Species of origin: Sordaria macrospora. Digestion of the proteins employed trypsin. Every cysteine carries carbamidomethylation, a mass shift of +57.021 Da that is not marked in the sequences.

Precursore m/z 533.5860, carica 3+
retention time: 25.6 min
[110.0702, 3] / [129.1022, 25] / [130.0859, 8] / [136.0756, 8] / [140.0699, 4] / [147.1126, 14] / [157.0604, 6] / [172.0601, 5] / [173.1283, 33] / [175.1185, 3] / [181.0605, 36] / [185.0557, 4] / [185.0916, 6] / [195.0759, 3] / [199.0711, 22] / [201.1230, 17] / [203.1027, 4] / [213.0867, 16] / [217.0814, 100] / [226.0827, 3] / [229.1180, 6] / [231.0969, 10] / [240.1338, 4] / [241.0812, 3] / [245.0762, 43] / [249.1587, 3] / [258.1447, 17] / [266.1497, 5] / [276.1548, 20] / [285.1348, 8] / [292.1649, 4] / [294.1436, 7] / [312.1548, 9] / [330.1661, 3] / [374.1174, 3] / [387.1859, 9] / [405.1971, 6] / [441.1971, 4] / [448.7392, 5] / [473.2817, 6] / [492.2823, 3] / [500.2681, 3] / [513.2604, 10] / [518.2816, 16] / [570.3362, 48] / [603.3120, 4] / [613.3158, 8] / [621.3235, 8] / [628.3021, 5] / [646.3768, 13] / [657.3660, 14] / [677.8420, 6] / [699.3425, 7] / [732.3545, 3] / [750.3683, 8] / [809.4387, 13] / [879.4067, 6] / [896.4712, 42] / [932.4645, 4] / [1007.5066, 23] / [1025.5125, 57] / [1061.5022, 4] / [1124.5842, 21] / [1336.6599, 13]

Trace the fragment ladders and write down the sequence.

For the precursor at m/z 533.5860 in charge state 3+, the neutral mass is 1597.736 Da.

The y series is read from the C-terminus and starts from water plus a proton (19.018):
y1 147.1126: +128.0948 = K
y2 276.1548: +129.0422 = E
y3 405.1971: +129.0423 = E
y4 518.2816: +113.0845 = L/I
y5 646.3768: +128.0952 = K
y6 809.4387: +163.0619 = Y
y7 896.4712: +87.0325 = S
y8 1025.5125: +129.0413 = E
y9 1124.5842: +99.0717 = V
Difference between MH+ and the last y ion: 474.16 = an unassigned stretch

Reading the b ions from the N-terminus, with a proton (1.007) as the start:
b2 245.0762: +244.0689 = possibly D + E, or M(+15.99) + P (order not shown)
b3 374.1174: +129.0412 = E

From b 374.1174, y 1124.5842 and the neutral mass: 101.05 = T

That gives <gap 244.0689>ETVESYKLEEK; these steps do not settle the rest. L is written for L/I.

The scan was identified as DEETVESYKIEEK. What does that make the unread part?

- DE: calculated 244.070, observed 244.0689
Its calculated mass is 1597.736 Da, and the precursor gives 1597.736.

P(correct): 99%
Labelled peaks:
ion	m/z
y1 +K	147.1126
y2 +E	276.1548
y3 +E	405.1971
y3^2	203.1027
y4 +I	518.2816
y5 +K	646.3768
y6 +Y	809.4387
y7 +S	896.4712
y7^2	448.7392
y8 +E	1025.5125
y8^2	513.2604
y9 +V	1124.5842
y10^2 +T	613.3158
y11^2 +E	677.8420
b2 +DE	245.0762
b3 +E	374.1174
y1-H2O	129.1022
y1-NH3	130.0859
y2-H2O	258.1447
y3-H2O	387.1859
y4-H2O	500.2681
y8-H2O	1007.5066
y11-H2O	1336.6599
a2	217.0814
int(TV-CO)	173.1283
int(TV)	201.1230
int(ET-H2O)	213.0867
int(VE)	229.1180
int(ET)	231.0969
int(YK)	292.1649
int(ETV-H2O)	312.1548
int(ETV)	330.1661
int(SYKI)	492.2823
imm(Y)	136.0756
Probably mixed in: FHETLANQSPANIR [z=3] - y1 175.1185, b2 285.1348, y4 473.2817, y5 570.3362, y6 657.3660, b6 699.3425